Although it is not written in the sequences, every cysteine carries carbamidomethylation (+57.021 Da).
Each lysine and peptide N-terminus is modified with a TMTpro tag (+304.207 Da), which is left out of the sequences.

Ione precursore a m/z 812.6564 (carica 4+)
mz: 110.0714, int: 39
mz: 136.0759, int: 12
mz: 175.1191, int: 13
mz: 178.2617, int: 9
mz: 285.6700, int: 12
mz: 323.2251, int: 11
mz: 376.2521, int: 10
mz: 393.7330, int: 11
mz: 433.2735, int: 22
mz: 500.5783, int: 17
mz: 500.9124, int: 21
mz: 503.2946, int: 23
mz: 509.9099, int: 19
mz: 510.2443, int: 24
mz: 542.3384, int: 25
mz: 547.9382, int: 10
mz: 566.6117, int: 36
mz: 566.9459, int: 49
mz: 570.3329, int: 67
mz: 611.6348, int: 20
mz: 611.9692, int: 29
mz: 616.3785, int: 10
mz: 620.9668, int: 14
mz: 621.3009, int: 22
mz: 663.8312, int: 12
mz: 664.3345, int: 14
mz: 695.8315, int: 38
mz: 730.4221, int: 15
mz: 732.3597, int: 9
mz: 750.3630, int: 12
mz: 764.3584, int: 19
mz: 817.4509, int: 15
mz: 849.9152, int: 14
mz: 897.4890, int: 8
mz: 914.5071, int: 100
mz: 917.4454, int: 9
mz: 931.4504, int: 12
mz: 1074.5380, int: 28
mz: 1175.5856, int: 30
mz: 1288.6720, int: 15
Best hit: AGHPFM(ox)WNEHLGYVLTCPSNLGTGLR
Confidence: 99%
Runners-up: -
Mods: oxidation on M6; Calculated monoisotopic mass: 3246.6027 Da; Matched intensity: 76%; Bonds covered: 16 of 25; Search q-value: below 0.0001; Organism: Mus musculus; Neutral mass: 3246.596 Da; Residues the ladder does not order: P4-E9, L11-G12, G22-L25
Marked peaks:
914.5071 → y9+
570.3329 → b3+
566.9459 → b12+++ isotope
110.0714 → Imm-H
695.8315 → b9++
566.6117 → b12+++
1175.5856 → y11+
1074.5380 → y10+
542.3384 → a3+
510.2443 → b10+++ isotope
503.2946 → y5+
433.2735 → b2+
621.3009 → b13+++ isotope
509.9099 → b10+++
764.3584 → b10++
817.4509 → y8+
1288.6720 → y12+
730.4221 → y7+
620.9668 → b13+++
175.1191 → y1+
136.0759 → Imm-Y
285.6700 → b3++
616.3785 → y6+
376.2521 → b1+
897.4890 → y9-NH3+

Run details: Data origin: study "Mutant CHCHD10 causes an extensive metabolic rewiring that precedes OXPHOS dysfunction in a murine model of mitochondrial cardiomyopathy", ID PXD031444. Taxon: Mus musculus. Recorded for this sample: material: heart. Cleavage enzyme: trypsin. For these measurements the instrument was Orbitrap Fusion Lumos and fragmentation was done by HCD.